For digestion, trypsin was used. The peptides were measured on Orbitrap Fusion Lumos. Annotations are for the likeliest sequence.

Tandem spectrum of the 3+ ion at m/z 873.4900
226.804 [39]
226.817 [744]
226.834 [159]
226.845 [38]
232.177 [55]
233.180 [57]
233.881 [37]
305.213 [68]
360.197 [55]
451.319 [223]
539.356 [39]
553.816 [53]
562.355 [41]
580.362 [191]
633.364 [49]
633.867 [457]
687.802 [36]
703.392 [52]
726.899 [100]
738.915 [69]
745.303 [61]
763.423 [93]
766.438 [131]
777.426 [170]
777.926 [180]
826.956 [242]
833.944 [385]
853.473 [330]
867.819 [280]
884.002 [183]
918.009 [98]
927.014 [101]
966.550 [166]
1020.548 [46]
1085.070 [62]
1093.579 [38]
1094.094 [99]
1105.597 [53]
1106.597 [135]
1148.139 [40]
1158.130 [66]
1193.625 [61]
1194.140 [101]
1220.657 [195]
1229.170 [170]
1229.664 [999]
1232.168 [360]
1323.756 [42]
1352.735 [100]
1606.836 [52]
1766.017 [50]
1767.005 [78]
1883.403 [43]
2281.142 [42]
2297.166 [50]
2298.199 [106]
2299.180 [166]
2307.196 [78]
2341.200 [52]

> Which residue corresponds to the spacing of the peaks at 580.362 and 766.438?
The interval measures 186.076 and matches tryptophan (W), residue mass 186.079.

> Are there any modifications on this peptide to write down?
Modified: yes (a TMTpro tag on the N-terminus, a TMTpro tag on K4 and a TMTpro tag on K14).

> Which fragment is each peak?
y1 at 451.32; y2 at 580.36; y3 at 766.44; y4 at 853.47; y5 at 966.55; y9 at 1352.74; b5 2+ at 633.87; b6 at 1323.76; b7 2+ at 726.90; b8 2+ at 777.43; b9 2+ at 826.96; b11 2+ at 927.01; y2-H2O at 562.36; b11-H2O 2+ at 918.01; p-NH3 3+ at 867.82; tag ion at 305.21; b8 2+ 13C at 777.93

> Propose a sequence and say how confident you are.
(tmtpro)-REEK(tmtpro)DGETVISWEK(tmtpro)
Estimated probability: 99%
Lower-ranked matches: -

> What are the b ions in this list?
b5, b6, b7, b8, b9 and b11.